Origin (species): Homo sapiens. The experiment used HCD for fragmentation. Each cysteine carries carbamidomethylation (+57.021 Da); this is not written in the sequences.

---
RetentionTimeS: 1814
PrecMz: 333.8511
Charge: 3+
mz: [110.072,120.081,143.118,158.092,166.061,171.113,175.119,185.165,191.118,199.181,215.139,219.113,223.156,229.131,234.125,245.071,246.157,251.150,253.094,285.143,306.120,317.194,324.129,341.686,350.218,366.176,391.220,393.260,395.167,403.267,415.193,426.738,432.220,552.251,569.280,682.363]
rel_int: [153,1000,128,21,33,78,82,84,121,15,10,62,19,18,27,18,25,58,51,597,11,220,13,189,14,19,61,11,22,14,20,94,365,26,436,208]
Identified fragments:
mz,ion
120.081,imm(F)
285.143,y5++
569.280,y5
432.220,y4
317.194,y3
682.363,y6
341.686,y6++
110.072,imm(H)
143.118,AV-CO internal
191.118,a2
426.738,y8++
175.119,y1
171.113,AV internal
219.113,b2
391.220,y7++
251.150,IH internal
253.094,HD internal
552.251,y5-NH3
246.157,y2
395.167,HDAA internal
158.092,y1-NH3
415.193,y4-NH3
223.156,IH-CO internal
366.176,IHD internal
229.131,y2-NH3
350.218,VIH internal
324.129,HDA internal
First choice: FAVIHDAAR
Reliability: 99%
Molecular formula: C45H70N14O12; Calculated mass: 998.5298 Da; Share of listed intensity explained: 95%; Bonds covered: 8 of 8; Protein: Cyclin-dependent kinase 4 inhibitor C (CDKN2C, P42773); Position in protein: 71-79; Protein's organism: Homo sapiens